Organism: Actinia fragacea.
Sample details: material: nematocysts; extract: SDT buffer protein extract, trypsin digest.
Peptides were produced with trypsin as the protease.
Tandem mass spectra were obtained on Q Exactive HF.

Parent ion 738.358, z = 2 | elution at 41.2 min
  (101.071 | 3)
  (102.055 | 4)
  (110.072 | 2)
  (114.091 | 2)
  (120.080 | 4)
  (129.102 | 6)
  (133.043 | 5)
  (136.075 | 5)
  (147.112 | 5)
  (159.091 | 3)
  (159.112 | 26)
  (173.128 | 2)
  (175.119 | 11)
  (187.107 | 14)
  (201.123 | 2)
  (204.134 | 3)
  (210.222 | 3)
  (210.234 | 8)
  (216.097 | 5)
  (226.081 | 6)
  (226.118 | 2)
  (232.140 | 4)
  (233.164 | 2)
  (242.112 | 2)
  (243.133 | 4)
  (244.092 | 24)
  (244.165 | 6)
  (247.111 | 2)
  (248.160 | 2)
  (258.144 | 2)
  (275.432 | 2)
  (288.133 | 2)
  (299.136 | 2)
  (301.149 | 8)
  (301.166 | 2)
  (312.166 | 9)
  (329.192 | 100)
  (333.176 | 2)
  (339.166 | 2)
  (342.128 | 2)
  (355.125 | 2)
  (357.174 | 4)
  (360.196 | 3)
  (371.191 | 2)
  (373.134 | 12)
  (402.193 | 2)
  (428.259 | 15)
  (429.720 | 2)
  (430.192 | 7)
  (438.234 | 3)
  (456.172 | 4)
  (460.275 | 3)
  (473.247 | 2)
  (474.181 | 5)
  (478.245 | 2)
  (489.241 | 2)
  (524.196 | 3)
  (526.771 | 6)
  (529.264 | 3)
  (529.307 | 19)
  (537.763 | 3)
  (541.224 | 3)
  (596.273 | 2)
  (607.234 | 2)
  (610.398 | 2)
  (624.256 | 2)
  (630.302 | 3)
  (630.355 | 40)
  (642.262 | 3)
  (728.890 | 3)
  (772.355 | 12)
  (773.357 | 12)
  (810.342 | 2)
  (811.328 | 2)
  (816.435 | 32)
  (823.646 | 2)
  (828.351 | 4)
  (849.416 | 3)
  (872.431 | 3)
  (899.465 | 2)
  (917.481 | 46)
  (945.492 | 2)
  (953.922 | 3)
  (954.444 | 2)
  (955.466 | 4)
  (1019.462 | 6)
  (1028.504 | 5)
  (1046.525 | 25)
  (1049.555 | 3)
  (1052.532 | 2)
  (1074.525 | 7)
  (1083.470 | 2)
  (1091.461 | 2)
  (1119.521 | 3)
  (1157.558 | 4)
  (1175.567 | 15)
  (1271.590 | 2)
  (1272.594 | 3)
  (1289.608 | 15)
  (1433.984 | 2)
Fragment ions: y1 +R at 175.12, y2 +G at 232.14, y3 +P at 329.19, y4 +V at 428.26, y5 +T at 529.31, y6 +T at 630.36, y7 +W at 816.44, y8 +T at 917.48, y9 +E at 1046.53, y10 +E at 1175.57, y11 +N at 1289.61, b2 +SV at 187.11, b3 +N at 301.15, b4 +E at 430.19, y3-NH3 at 312.17, y8-H2O at 899.47, y9-H2O at 1028.50, y10-H2O at 1157.56, y11-H2O at 1271.59, y11-NH3 at 1272.59, b5-H2O at 541.22, b7-H2O at 828.35, a2 at 159.11, int(TV-CO) at 173.13, int(TV) at 201.12, int(NE-CO) at 216.10, int(NE-H2O) at 226.08, int(NE) at 244.09, int(TW) at 288.13, int(NEE-H2O) at 355.13, int(NEE) at 373.13, int(NEET) at 474.18, immonium E at 102.06, immonium W at 159.09
Best hit: SVNEETWTTVPGR
Certainty: 99%
Modified residues: none
Protein match: Eukaryotic translation initiation factor 4 gamma 2 (LOC116289948, A0A6P8HAW6)
Order not fixed by the main ion series: S1-V2